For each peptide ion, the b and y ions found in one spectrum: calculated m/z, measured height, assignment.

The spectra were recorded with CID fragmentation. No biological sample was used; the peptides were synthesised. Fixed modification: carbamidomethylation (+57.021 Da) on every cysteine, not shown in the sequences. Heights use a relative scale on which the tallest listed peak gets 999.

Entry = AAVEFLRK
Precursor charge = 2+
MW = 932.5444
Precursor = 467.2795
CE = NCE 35
* 143.081  30 <b2>
* 147.113  30 <y1>
* 242.150  110 <b3>
* 282.187  10 <y4^2>
* 303.214  80 <y2>
* 346.708  50 <y5^2>
* 371.193  70 <b4>
* 394.227  20 <b7^2>
* 396.242  999 <y6^2>
* 416.298  150 <y3>
* 431.761  270 <y7^2>
* 518.261  20 <b5>
* 563.366  480 <y4>
* 631.345  10 <b6>
* 692.409  649 <y5>
* 787.446  150 <b7>
* 791.477  200 <y6>

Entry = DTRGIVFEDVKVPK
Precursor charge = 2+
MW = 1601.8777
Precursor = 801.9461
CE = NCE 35
* 244.166  70 <y2>
* 343.234  40 <y3>
* 459.738  10 <b8^2>
* 471.329  10 <y4>
* 517.251  10 <b9^2>
* 543.289  20 <b5>
* 566.785  20 <b10^2>
* 570.397  130 <y5>
* 630.833  50 <b11^2>
* 642.357  30 <b6>
* 680.367  519 <b12^2>
* 685.424  30 <y6>
* 693.909  20 <y12^2>
* 728.893  40 <b13^2>
* 744.433  999 <y13^2>
* 789.425  30 <b7>
* 918.468  50 <b8>
* 1033.495  200 <b9>
* 1060.604  10 <y9>
* 1132.563  130 <b10>
* 1230.709  20 <y11>
* 1260.658  100 <b11>
* 1359.727  190 <b12>

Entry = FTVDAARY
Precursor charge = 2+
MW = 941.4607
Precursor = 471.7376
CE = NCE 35
* 182.081  679 <y1>
* 240.632  20 <y4^2>
* 249.123  460 <b2>
* 338.182  150 <y2>
* 348.192  100 <b3>
* 381.201  160 <b7^2>
* 398.203  20 <y7^2>
* 409.219  210 <y3>
* 463.219  769 <b4>
* 480.257  150 <y4>
* 534.256  110 <b5>
* 595.283  689 <y5>
* 605.293  20 <b6>
* 694.352  999 <y6>
* 761.394  280 <b7>
* 795.400  60 <y7>

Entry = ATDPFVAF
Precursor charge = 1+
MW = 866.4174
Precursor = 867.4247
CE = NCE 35
* 532.240  50 <b5>
* 580.313  230 <y5>
* 631.309  949 <b6>
* 695.340  60 <y6>
* 702.346  999 <b7>
* 796.388  30 <y7>

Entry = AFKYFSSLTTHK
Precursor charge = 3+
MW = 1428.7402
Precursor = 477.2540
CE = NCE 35
* 147.113  40 <y1>
* 219.113  100 <b2>
* 243.637  60 <y4^2>
* 284.172  60 <y2>
* 300.179  80 <y5^2>
* 329.173  20 <b5^2>
* 343.695  140 <y6^2>
* 347.208  30 <b3>
* 372.689  50 <b6^2>
* 385.219  200 <y3>
* 387.211  100 <y7^2>
* 416.205  50 <b7^2>
* 460.745  60 <y8^2>
* 472.747  10 <b8^2>
* 486.267  629 <y4>
* 510.271  50 <b4>
* 523.271  30 <b9^2>
* 542.277  200 <y9^2>
* 599.351  250 <y5>
* 606.325  999 <y10^2>
* 642.325  210 <b11^2>
* 657.340  100 <b5>
* 679.859  200 <y11^2>
* 686.383  200 <y6>
* 744.372  100 <b6>
* 773.415  80 <y7>
* 831.404  200 <b7>
* 920.484  20 <y8>
* 944.488  50 <b8>
* 1083.547  40 <y9>

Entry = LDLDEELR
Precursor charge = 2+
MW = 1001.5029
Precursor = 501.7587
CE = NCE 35
* 175.119  999 <y1>
* 229.118  210 <b2>
* 273.648  81 <y4^2>
* 288.203  419 <y2>
* 331.161  693 <y5^2>
* 342.202  177 <b3>
* 387.703  532 <y6^2>
* 417.246  258 <y3>
* 445.217  403 <y7^2>
* 457.229  774 <b4>
* 546.288  274 <y4>
* 586.272  210 <b5>
* 661.315  322 <y5>
* 715.314  177 <b6>
* 774.399  354 <y6>
* 828.399  242 <b7>
* 889.426  64 <y7>

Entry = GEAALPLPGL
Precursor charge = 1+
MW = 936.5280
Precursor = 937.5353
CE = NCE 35
* 286.176  260 <y3>
* 399.260  10 <y4>
* 442.230  80 <b5>
* 496.313  789 <y5>
* 539.282  170 <b6>
* 609.397  100 <y6>
* 652.366  999 <b7>
* 680.434  20 <y7>
* 749.419  30 <b8>
* 751.471  20 <y8>
* 806.441  70 <b9>

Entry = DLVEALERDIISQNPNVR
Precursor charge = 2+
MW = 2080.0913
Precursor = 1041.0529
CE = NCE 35
* 328.187  12 <b3>
* 388.230  24 <y3>
* 457.229  24 <b4>
* 485.283  268 <y4>
* 520.796  12 <y9^2>
* 528.266  73 <b5>
* 599.326  122 <y5>
* 634.348  37 <b11^2>
* 641.350  61 <b6>
* 656.360  536 <y11^2>
* 677.864  24 <b12^2>
* 720.881  24 <y12^2>
* 727.385  73 <y6>
* 741.894  37 <b13^2>
* 770.393  61 <b7>
* 777.423  61 <y13^2>
* 798.915  37 <b14^2>
* 812.942  999 <y14^2>
* 814.417  341 <y7>
* 847.441  61 <b15^2>
* 877.463  49 <y15^2>
* 904.463  24 <b16^2>
* 926.494  366 <b8>
* 927.501  366 <y8>
* 953.997  37 <b17^2>
* 983.539  975 <y17^2>
* 1041.521  12 <b9>
* 1154.605  171 <b10>
* 1155.612  305 <y10>
* 1267.689  305 <b11>
* 1311.713  61 <y11>
* 1354.721  97 <b12>
* 1440.755  12 <y12>
* 1482.780  146 <b13>
* 1596.823  280 <b14>
* 1693.875  24 <b15>
* 1807.918  49 <b16>
* 1906.987  97 <b17>

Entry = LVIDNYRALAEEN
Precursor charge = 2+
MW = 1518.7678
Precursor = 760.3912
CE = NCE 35
* 262.103  66 <y2>
* 326.244  53 <b3>
* 391.146  105 <y3>
* 401.706  26 <y7^2>
* 441.271  79 <b4>
* 462.183  250 <y4>
* 473.261  26 <b8^2>
* 483.238  26 <y8^2>
* 529.803  79 <b9^2>
* 540.259  39 <y9^2>
* 555.314  92 <b5>
* 565.322  92 <b10^2>
* 575.267  92 <y5>
* 597.773  13 <y10^2>
* 629.843  421 <b11^2>
* 646.304  223 <y6>
* 654.315  276 <y11^2>
* 694.364  736 <b12^2>
* 703.849  66 <y12^2>
* 718.377  92 <b6>
* 802.405  145 <y7>
* 874.478  223 <b7>
* 945.515  184 <b8>
* 965.469  79 <y8>
* 1058.599  999 <b9>
* 1079.512  105 <y9>
* 1129.636  657 <b10>
* 1194.539  92 <y10>
* 1258.679  315 <b11>
* 1307.623  79 <y11>

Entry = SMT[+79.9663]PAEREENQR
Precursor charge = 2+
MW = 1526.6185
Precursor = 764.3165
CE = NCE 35
* 416.207  20 <y6^2>
* 417.220  30 <y3>
* 480.728  20 <y7^2>
* 546.263  20 <y4>
* 556.210  40 <b9^2>
* 564.773  999 <y9^2>
* 655.280  10 <y10^2>
* 675.306  20 <y5>
* 677.261  10 <b11^2>
* 831.407  20 <y6>
* 1111.413  10 <b9>

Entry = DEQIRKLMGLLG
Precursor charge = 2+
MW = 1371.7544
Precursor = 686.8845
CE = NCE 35
* 245.077  73 <b2>
* 302.207  109 <y3>
* 359.229  54 <y4>
* 366.228  36 <y7^2>
* 373.135  200 <b3>
* 385.711  91 <b6^2>
* 442.253  91 <b7^2>
* 444.278  54 <y8^2>
* 486.219  109 <b4>
* 490.269  127 <y5>
* 500.820  109 <y9^2>
* 507.774  73 <b8^2>
* 536.284  73 <b9^2>
* 564.850  309 <y10^2>
* 592.826  254 <b10^2>
* 603.353  127 <y6>
* 629.371  999 <y11^2>
* 642.321  708 <b5>
* 649.368  563 <b11^2>
* 731.448  54 <y7>
* 770.416  200 <b6>
* 883.500  291 <b7>
* 887.549  109 <y8>
* 1000.634  54 <y9>
* 1014.540  254 <b8>
* 1071.562  54 <b9>
* 1128.692  36 <y10>
* 1184.646  109 <b10>

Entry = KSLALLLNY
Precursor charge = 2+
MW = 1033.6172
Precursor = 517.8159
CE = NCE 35
* 182.081  322 <y1>
* 216.134  100 <b2>
* 296.124  888 <y2>
* 313.715  11 <b6^2>
* 329.218  144 <b3>
* 370.257  78 <b7^2>
* 400.255  300 <b4>
* 409.208  433 <y3>
* 427.279  266 <b8^2>
* 513.340  11 <b5>
* 522.292  178 <y4>
* 626.424  766 <b6>
* 635.376  166 <y5>
* 706.413  67 <y6>
* 739.508  999 <b7>
* 819.497  22 <y7>
* 853.551  843 <b8>